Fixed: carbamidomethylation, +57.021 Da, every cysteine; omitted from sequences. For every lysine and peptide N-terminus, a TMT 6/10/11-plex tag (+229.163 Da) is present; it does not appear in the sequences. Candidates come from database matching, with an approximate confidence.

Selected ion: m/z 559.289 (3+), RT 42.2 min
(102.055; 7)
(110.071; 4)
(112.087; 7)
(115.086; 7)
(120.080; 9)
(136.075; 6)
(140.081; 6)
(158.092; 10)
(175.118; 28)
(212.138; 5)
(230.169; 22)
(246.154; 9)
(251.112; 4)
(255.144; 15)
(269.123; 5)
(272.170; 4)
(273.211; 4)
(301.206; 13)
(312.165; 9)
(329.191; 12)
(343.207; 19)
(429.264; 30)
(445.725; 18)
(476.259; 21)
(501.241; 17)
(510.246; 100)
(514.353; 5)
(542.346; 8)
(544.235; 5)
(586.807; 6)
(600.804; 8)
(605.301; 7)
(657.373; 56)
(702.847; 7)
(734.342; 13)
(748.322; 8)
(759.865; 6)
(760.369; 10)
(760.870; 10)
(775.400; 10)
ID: AQIDEREEFGPR (99%)
PTMs: only the fixed ones
Share of listed intensity explained: 79%
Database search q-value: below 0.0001
Order taken from the database: none
Ion assignments:
imm. E	102.055
imm. R-NH3	112.087
imm. F	120.080
y1-NH3	158.092
y1	175.118
tag ion	230.169
y2-NH3	255.144
y2	272.170
a1	273.211
b1	301.206
y3-NH3	312.165
y3	329.191
b2	429.264
y7++	445.725
y4	476.259
y8-H2O++	501.241
y8++	510.246
a3	514.353
b3	542.346
EREE internal	544.235
b8++	600.804
y5	605.301
b4	657.373
b10++	702.847
y6	734.342

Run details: Organism of origin: Mus musculus. Sample conditions: material: CD4+ T cell blasts; extract: streptavidin affinity purification; mixed: p110δ-AviTag vs control pull-down, unstimulated vs TCR-stimulated. Protease for the digest: trypsin. The instrument was Q Exactive Plus, and the fragmentation method was HCD.